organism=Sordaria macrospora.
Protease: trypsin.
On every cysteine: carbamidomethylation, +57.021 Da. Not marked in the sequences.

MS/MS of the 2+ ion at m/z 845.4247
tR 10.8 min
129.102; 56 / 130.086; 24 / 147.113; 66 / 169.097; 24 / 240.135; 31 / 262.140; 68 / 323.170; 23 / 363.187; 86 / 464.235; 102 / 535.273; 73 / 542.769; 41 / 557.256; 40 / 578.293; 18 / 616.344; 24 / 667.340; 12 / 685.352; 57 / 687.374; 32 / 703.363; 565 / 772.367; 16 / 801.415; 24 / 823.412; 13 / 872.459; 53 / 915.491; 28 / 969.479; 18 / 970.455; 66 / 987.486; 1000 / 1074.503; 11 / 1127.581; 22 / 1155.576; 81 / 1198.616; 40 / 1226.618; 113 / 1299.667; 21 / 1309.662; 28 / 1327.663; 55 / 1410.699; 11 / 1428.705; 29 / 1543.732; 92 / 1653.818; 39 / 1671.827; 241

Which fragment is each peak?
129.102 y1-H2O, 130.086 y1-NH3, 147.113 y1, 169.097 internal PA, 240.135 internal PAA, 262.140 y2, 363.187 y3, 464.235 y4, 535.273 y5, 542.769 b11++, 557.256 internal PAATTD, 578.293 b12++, 616.344 b6, 685.352 y7-H2O, 687.374 b7, 703.363 y7, 772.367 b16++, 801.415 b8, 872.459 b9, 969.479 b10-H2O, 970.455 b10-NH3, 987.486 b10, 1074.503 y11, 1127.581 a12, 1155.576 b12, 1198.616 a13, 1226.618 b13, 1299.667 a14, 1309.662 b14-H2O, 1327.663 b14, 1410.699 b15-H2O, 1428.705 b15, 1543.732 b16

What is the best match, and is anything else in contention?
RLSTSAANADPAATTDK (prob. 99%)

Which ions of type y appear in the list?
y1, y2, y3, y4, y5, y7 and y11.